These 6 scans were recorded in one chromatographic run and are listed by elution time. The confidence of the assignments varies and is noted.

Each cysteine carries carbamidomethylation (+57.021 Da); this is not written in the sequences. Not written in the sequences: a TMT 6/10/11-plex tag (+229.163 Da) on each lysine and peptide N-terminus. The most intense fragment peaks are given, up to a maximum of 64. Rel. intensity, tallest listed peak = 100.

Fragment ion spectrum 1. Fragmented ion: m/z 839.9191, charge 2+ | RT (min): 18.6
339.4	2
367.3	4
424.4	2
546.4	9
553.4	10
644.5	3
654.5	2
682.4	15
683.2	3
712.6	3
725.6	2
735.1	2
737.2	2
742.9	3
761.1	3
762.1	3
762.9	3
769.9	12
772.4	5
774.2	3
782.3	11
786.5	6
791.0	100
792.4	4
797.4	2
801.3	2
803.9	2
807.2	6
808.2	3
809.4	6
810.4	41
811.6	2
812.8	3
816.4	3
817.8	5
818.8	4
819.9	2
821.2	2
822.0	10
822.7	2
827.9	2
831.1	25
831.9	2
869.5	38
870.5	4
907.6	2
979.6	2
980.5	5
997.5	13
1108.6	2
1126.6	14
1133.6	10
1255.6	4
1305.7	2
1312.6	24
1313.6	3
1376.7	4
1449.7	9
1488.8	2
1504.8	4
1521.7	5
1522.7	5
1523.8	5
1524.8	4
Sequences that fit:
* HGEEQPPETAAQR - 0.99
Matched intensity: 53%
From protein: ERO1-like protein alpha (ERO1A, Q96HE7)
Cleavage: one end was not made by the enzyme
Peak identities: y5 at 546.4, y7 at 772.4, y8 at 869.5, y9 at 997.5, y10 at 1126.6, y11 at 1255.6, y12 at 1312.6, b1 at 367.3, b2 at 424.4, b3 at 553.4, b4 at 682.4, b5 at 810.4, b6 at 907.6, b8 at 1133.6, b10 at 1305.7, b11 at 1376.7, b12 at 1504.8, y9-H2O at 979.6, y9-NH3 at 980.5, y10-H2O at 1108.6, b5-H2O at 792.4, a1 at 339.4, a4 at 654.5, a5 at 782.3, p-H2O++ at 831.1, b5 M+1 at 811.6, y8 M+1 at 870.5, y12 M+1 at 1313.6

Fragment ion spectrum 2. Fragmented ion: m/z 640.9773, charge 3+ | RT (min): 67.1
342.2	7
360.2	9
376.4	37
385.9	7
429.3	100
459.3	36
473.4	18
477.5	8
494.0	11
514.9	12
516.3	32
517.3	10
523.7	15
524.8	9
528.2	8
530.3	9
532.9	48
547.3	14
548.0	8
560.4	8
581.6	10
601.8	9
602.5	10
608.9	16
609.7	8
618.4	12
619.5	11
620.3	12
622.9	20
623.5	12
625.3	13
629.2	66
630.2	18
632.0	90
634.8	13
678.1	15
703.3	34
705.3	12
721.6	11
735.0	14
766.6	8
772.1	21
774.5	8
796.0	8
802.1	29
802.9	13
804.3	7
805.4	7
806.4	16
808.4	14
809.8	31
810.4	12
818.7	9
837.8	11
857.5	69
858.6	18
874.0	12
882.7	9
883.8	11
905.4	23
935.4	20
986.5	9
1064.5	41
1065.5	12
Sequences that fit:
* N[+0.9840]GDTSTEEPMLNVQR - 0.95
Matched intensity: 43%
From protein: Small ribosomal subunit protein mS34 (MRPS34, P82930)
Peak identities: y4 at 516.3, y7 at 857.5, y7++ at 429.3, y8 at 986.5, y8++ at 494.0, y10++ at 608.9, b4 at 618.4, b5 at 705.3, b6 at 806.4, b7 at 935.4, b8 at 1064.5, b8++ at 532.9, b13++ at 809.8, b14++ at 874.0, b7-H2O++ at 459.3, b11++ or y12++ at 703.3, y7 M+1 at 858.6, b8 M+1 at 1065.5

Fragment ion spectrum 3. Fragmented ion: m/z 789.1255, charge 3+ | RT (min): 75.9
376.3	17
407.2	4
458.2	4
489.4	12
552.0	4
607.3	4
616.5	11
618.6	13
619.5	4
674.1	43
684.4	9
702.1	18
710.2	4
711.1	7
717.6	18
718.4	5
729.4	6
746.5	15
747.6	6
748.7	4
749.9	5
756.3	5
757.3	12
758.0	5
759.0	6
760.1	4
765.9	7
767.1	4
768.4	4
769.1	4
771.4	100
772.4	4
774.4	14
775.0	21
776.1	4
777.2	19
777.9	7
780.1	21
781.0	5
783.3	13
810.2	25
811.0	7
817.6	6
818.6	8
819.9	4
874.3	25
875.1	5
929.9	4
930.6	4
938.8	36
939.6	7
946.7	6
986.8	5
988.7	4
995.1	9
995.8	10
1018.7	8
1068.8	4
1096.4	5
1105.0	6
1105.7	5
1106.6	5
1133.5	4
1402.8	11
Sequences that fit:
* KILTTSEDSNAQEIK at M+1 - 0.99
Matched intensity: 39%
From protein: Lipid droplet-associated hydrolase (LDAH, Q9H6V9)
Peak identities: y1 at 376.3, y2 at 489.4, y3 at 618.6, y4 at 746.5, y5 at 817.6, y7 at 1018.7, y8 at 1133.5, b6++ at 552.0, b7++ at 616.5, b8++ at 674.1, b9++ at 717.6, b10++ at 774.4, b11++ at 810.2, b12++ at 874.3, b13++ at 938.8, b14++ at 995.1, y3 M+1 at 619.5, y4 M+1 at 747.6

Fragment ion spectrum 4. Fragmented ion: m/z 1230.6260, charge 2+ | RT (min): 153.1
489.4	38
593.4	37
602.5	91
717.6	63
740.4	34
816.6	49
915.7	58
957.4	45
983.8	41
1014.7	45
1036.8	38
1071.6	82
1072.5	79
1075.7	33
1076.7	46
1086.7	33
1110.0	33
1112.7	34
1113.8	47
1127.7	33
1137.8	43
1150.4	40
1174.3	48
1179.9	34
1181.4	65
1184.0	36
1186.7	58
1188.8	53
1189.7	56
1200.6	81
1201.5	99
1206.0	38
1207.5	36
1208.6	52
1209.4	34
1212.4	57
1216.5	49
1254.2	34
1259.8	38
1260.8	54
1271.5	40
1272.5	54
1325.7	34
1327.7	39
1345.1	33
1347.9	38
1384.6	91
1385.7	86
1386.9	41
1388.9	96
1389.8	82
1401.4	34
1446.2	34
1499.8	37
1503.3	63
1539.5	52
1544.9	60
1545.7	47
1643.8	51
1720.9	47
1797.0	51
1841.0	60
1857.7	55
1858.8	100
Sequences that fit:
* TMMFSEDEALCVVDLLK at M+1 - 0.90
Matched intensity: 32%
From protein: Kinectin (KTN1, Q86UP2)
Peak identities: y2 at 489.4, y3 at 602.5, y4 at 717.6, y5 at 816.6, y6 at 915.7, y7 at 1075.7, y8 at 1188.8, y9 at 1259.8, y10 at 1388.9, b3 at 593.4, b4 at 740.4, b7 at 1071.6, b8 at 1200.6, b10 at 1384.6, b12 at 1643.8, b10 M+1 at 1385.7, y10 M+1 at 1389.8

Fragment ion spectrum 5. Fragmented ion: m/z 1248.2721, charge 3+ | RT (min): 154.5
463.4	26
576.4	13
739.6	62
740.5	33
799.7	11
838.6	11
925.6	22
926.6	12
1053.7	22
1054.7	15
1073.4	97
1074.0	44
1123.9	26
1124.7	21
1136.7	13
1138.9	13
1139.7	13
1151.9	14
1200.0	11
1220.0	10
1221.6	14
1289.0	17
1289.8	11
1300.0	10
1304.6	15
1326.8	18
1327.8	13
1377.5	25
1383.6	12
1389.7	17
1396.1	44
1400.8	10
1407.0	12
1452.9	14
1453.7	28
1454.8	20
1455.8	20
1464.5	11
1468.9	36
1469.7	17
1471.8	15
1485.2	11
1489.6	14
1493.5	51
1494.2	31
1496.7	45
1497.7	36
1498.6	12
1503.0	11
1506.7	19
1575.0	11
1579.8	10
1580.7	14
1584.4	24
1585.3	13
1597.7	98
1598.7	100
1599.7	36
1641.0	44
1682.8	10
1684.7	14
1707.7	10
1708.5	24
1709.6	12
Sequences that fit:
* AMFESQSEDELTPFDMSIQ[+0.9840]CIQSVYISK - 0.60
* AMFESQSEDELTPFDMSIQCIQ[+0.9840]SVYISK - 0.20
Localization is not certain.
Peak identities for the first candidate: y2 at 463.4, y3 at 576.4, y4 at 739.6, y5 at 838.6, y6 at 925.6, y7 at 1053.7, y9 at 1326.8, y10 at 1455.8, y16++ at 1073.4, b10 at 1383.6, b11 at 1496.7, b12 at 1597.7, b20++ at 1289.0, b24++ at 1503.0, b25++ at 1584.4, b26++ at 1641.0, b12-H2O at 1579.8, b12-NH3 at 1580.7, b19-H2O++ at 1200.0, b22-H2O++ at 1400.8, y4 M+1 at 740.5, y6 M+1 at 926.6, y7 M+1 at 1054.7, y9 M+1 at 1327.8, b11 M+1 at 1497.7, b12 M+1 at 1598.7

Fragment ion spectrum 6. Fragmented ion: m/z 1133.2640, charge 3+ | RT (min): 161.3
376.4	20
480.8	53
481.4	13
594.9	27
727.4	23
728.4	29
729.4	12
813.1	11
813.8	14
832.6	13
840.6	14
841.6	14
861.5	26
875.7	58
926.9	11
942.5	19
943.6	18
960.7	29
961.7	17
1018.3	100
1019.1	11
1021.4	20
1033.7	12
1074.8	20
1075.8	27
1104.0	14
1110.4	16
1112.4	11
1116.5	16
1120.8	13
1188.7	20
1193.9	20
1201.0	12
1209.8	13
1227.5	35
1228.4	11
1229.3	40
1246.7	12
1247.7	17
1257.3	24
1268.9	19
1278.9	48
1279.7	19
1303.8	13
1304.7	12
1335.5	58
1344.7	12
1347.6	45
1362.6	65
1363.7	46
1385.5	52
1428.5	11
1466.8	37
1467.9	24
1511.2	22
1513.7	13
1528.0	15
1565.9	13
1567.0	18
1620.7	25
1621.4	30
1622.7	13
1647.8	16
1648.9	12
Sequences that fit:
* SEVNSDCLLDGLDALVYDLDFPALRK at M+1 - 0.99
Matched intensity: 50%
From protein: Rho-associated protein kinase 1 (ROCK1, Q13464)
Peak identities: y1 at 376.4, y5 at 813.8, y6 at 960.7, y6++ at 480.8, y8++ at 594.9, y9 at 1303.8, y10 at 1466.8, y11 at 1565.9, y13++ at 875.7, y16++ at 1018.3, y20++ at 1268.9, b6 at 861.5, b7 at 1021.4, b9 at 1247.7, b10 at 1362.6, b13 at 1647.8, b25++ at 1511.2, y6-H2O at 942.5, b5-H2O at 728.4, b10-H2O at 1344.7, y7 or y17++ at 1075.8, y8 or y19++ at 1188.7, y6 M+1 at 961.7, y9 M+1 at 1304.7, b10 M+1 at 1363.7, y10 M+1 at 1467.9, b13 M+1 at 1648.9

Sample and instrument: Derived from Homo sapiens. The peptides result from digestion with trypsin. Setup: Orbitrap Fusion Lumos, CID. Fragment masses are of low resolution, good to about 0.5 m/z.